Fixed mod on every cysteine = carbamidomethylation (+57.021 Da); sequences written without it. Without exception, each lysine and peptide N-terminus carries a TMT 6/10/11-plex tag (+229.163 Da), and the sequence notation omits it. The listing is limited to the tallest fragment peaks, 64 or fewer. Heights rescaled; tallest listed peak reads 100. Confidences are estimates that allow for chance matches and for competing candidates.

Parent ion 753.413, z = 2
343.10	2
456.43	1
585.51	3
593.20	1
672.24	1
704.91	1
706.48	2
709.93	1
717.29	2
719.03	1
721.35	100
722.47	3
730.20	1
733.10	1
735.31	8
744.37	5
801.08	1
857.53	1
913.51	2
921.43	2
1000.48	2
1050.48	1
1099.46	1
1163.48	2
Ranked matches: no confident match
Neutral mass: 1504.811 Da

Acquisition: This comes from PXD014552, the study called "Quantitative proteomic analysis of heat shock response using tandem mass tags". The biological material was derived from Saccharomyces cerevisiae. Conditions of this sample: run type: fraction series; method: TMT 2-plex, multinotch SPS-MS3, Orbitrap Fusion; fraction: fraction 19. MS2 resolution: low (0.5 m/z tolerance).